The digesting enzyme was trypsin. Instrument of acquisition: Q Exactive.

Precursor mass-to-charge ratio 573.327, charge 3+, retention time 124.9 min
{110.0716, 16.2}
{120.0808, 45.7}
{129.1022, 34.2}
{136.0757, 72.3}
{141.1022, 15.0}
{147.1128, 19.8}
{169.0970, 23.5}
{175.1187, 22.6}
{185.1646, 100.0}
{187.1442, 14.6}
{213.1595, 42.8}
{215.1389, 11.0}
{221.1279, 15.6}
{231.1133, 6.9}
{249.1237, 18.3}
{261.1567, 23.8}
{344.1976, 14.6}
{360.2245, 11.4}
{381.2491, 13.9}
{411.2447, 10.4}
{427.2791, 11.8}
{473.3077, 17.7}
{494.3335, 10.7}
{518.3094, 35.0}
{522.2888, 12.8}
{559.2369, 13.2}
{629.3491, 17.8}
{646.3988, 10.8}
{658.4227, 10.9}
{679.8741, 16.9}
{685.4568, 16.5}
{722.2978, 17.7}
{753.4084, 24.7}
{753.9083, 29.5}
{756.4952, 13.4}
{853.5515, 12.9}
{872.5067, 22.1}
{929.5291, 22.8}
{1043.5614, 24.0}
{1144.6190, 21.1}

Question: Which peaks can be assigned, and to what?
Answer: y1 175.1187, y4 518.3094, y5 646.3988, y7 872.5067, y8 929.5291, y9 1043.5614, y9++ 522.2888, y10 1144.6190, y11++ 629.3491, y12++ 679.8741, y13++ 753.4084, b2 213.1595, b3 360.2245, a2 185.1646, int TL-CO 187.1442, int TL 215.1389, int FT-CO 221.1279, int FT-H2O 231.1133, int FT 249.1237, int PFV 344.1976, imm. F 120.0808, y13++ isotope 753.9083

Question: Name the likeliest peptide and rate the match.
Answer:
- VIFTLTNGPEKPFVR, probability 99%